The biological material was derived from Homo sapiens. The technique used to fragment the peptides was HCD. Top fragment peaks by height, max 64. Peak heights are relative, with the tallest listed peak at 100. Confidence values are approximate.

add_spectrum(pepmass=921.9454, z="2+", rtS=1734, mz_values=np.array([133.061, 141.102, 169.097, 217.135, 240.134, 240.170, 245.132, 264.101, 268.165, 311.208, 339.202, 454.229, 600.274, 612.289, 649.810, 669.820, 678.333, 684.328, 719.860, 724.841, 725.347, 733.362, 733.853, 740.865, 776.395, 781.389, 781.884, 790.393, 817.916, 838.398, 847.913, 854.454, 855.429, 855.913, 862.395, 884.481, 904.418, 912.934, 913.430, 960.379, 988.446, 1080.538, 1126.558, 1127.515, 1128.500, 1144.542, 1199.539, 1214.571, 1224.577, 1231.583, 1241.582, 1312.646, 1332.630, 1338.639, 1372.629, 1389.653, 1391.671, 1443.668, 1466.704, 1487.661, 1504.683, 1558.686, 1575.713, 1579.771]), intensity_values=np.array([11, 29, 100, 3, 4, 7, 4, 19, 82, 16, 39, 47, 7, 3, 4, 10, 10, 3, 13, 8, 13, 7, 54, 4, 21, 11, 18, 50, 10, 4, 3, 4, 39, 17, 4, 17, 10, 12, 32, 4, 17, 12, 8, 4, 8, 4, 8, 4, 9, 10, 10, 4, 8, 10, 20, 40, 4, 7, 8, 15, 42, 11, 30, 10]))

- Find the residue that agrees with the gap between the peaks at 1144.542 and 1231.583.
  The gap is 87.041, which matches serine (S), residue mass 87.032.

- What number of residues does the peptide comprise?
  Length: 18 residues.

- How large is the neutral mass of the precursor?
  Using (m/z − 1.00728) × 2, the mass is 1841.876 Da.

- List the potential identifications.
  PAVAN[+0.9840]GTSRPQGSNQLMN
Conf.: very high, 99%

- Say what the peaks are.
  133.061 = y1, 264.101 = y2, 988.446 = y9, 1144.542 = y10, 1231.583 = y11, 1332.630 = y12, 1389.653 = y13, 1504.683 = y14, 1575.713 = y15, 169.097 = b2, 268.165 = b3, 339.202 = b4, 454.229 = b5, 855.429 = b9, 1080.538 = b11, 1338.639 = b14, 669.820 = b14++, 1466.704 = b15, 733.853 = b15++, 1579.771 = b16, 790.393 = b16++, 855.913 = b17++, 1127.515 = y10-NH3, 1372.629 = y13-NH3, 1487.661 = y14-NH3, 1558.686 = y15-NH3, 838.398 = b9-NH3, 724.841 = b15-H2O++, 781.389 = b16-H2O++, 781.884 = b16-NH3++, 141.102 = a2, 240.170 = a3, 311.208 = a4, 912.934 = precursor-H2O++, 913.430 = precursor-NH3++, 217.135 = int LM-CO, 245.132 = int LM, 725.347 = b15-H2O++ isotope